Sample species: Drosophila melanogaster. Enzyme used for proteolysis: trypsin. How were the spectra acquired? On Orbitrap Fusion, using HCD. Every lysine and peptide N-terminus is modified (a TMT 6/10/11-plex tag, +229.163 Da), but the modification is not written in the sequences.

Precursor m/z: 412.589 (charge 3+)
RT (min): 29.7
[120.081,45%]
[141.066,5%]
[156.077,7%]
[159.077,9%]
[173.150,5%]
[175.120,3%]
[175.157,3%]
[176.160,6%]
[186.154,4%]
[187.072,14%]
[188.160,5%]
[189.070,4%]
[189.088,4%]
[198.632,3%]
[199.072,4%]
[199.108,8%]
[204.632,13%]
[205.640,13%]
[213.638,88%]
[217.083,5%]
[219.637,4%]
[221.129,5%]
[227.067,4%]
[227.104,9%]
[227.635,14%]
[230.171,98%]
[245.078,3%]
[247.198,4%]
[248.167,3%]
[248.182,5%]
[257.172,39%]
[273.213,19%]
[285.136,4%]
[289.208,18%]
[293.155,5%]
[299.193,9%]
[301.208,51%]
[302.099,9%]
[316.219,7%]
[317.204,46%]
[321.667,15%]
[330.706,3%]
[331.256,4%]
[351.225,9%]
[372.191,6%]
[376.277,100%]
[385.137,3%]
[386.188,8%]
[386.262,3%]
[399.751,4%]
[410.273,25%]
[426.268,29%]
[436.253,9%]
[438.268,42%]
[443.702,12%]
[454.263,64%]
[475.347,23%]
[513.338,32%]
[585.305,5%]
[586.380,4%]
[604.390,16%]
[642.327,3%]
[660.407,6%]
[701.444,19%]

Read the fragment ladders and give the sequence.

The precursor m/z of 412.589 at charge 3+ translates to a neutral mass of 1234.745 Da.

y ladder, read from the C-terminal end, beginning with water plus a proton (19.018):
y1 376.277: +357.259 = K(+229.16)
y2 475.347: +99.070 = V
y3 604.390: +129.043 = E
y4 701.444: +97.054 = P
MH+ - last y ion: 534.31 = a stretch of undetermined residues

b series (read from the N-terminus; start 1.007, a proton):
b1 301.208: +300.201 = A with the terminal +229.16
b2 438.268: +137.060 = H

The complement of y 701.444 lies 97.05 from b 438.268: P

The matched peptide is AHPPEVK, calculated mass 1234.744 Da.

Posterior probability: 99%
Annotated peaks: {"219.64": "b2++", "230.17": "tag ion", "273.21": "a1+", "301.21": "b1+", "351.23": "y4++", "376.28": "y1+", "399.75": "y5++", "410.27": "a2+", "438.27": "b2+", "475.35": "y2+", "586.38": "y3-H2O+", "604.39": "y3+", "701.44": "y4+"}